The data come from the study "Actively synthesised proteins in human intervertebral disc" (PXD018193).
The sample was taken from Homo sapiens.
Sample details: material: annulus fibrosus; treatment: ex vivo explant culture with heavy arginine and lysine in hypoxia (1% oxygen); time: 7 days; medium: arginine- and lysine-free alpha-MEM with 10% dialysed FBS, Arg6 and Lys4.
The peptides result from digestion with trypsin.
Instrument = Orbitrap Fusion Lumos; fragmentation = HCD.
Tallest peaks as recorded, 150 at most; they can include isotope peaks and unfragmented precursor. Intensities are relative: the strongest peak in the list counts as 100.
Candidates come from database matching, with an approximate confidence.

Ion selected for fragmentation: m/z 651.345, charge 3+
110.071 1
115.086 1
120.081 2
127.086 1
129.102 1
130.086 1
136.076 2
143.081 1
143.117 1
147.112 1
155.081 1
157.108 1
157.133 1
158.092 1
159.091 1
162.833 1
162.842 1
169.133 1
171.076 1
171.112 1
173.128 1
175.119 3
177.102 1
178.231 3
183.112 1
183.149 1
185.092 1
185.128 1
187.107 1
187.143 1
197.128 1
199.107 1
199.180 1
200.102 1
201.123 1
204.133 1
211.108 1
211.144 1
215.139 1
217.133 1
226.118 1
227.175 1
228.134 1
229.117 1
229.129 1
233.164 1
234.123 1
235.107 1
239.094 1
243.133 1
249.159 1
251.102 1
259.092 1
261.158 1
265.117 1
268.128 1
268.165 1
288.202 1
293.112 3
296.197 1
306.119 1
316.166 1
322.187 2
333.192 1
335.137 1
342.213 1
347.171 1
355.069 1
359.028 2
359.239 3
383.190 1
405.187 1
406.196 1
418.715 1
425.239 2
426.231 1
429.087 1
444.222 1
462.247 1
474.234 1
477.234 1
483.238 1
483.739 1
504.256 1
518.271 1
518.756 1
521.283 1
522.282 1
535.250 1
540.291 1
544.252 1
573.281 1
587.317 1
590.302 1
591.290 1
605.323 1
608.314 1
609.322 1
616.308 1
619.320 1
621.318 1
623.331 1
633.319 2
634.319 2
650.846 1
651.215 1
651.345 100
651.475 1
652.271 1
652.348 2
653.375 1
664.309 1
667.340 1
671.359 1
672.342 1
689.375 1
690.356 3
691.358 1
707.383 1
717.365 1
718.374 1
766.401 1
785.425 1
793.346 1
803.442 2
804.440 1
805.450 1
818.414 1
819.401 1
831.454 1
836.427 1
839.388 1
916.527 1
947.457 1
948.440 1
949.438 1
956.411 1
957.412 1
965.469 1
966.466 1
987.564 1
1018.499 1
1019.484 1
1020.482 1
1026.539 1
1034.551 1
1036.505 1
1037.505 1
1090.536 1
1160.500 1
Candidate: QH[Carbamidomethyl]VVSVEEALLATGQWK
Confidence in the match: 0.70
Not ruled out: n/a
Precursor neutral mass: 1951.013 Da
Ion assignments: 651.345 p 3+, 690.356 y6, 803.442 y7, 619.320 y5, 1036.505 b9, 483.238 b8 2+, 333.192 y2, 129.102 y1-H2O, 518.271 y4, 804.440 y7 M+1, 836.427 b7, 672.342 y6-H2O, 159.091 immonium W, 691.358 y6 M+1, 689.375 b6-H2O, 418.715 b7 2+, 1019.484 b9-NH3, 965.469 b8, 405.187 b3-NH3, 504.256 b4-NH3, 306.119 b2-NH3, 147.112 y1, 1037.505 b9 M+1, 916.527 y8, 623.331 y11 2+, 591.290 b5-NH3, 110.071 immonium H, 518.756 b9 2+, 948.440 b8-NH3, 819.401 b7-NH3, 818.414 b7-H2O, 521.283 b4, 130.086 y1-NH3, 1018.499 b9-H2O, 949.438 b8-NH3 M+1, 966.466 b8 M+1, 590.302 b5-H2O, 608.314 b5, 483.739 b8 2+ M+1, 987.564 y9, 707.383 b6, 785.425 y7-H2O, 522.282 b4 M+1, 444.222 y3-NH3, 947.457 b8-H2O, 316.166 y2-NH3, 1020.482 b9-NH3 M+1, 805.450 y7 M+2, 474.234 b8-H2O 2+